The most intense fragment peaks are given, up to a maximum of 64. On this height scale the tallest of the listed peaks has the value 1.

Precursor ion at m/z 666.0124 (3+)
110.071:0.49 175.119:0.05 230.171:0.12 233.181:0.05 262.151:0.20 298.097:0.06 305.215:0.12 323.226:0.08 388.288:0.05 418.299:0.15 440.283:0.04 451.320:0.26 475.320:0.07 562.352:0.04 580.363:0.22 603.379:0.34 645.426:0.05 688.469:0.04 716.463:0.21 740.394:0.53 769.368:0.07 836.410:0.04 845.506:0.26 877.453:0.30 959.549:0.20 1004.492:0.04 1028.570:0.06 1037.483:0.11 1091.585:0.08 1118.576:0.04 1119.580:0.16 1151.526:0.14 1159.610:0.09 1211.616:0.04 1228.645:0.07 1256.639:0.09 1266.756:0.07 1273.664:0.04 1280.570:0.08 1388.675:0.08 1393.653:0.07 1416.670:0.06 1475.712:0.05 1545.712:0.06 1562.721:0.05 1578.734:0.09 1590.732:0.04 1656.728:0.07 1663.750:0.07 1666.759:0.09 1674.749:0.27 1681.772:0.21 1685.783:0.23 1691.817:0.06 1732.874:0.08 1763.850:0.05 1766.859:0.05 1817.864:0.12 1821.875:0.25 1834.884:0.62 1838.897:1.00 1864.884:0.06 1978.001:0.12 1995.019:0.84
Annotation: Imm-H at 110.071, intact tag at 305.215, b1 at 418.299, y1 at 451.320, b2 at 475.320, y2-H2O at 562.352, y2 at 580.363, b3 at 603.379, a4 at 688.469, b4 at 716.463, y3 at 740.394, b5 at 845.506, y4 at 877.453, b6 at 959.549, y5 at 1037.483, a7 at 1091.585, b7 at 1119.580, y6 at 1151.526, a8 at 1228.645, b8 at 1256.639, y7 at 1280.570, a9 at 1388.675, y8 at 1393.653, b9 at 1416.670, b10 at 1545.712, y10 at 1578.734
Best hit: [+304.2071]-LGQLENC[+57.0215]HC[+57.0215]EK[+304.2071]
Conf.: confident
Modified residues: a TMTpro tag on the N-terminus, carbamidomethylation on C7, carbamidomethylation on C9 and a TMTpro tag on K11
Molecular formula: C71[13C]14H140N20[15N]4O26S2
Calculated monoisotopic mass: 1995.0163 Da
Precursor error: -0.5 ppm
Backbone bonds with an ion: 10 of 10
Protein's organism: Rattus norvegicus
Stretches of unproven order: none

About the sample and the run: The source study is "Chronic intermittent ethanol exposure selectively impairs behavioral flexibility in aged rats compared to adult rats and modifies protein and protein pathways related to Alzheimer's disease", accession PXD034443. The sample derives from Rattus norvegicus. Sample details: material: hippocampus; time: young adult (8 weeks old at start); tmt mix: ethanol gavage and water gavage rats; fraction: 1. The digest was prepared with trypsin. Instrument | Q Exactive HF.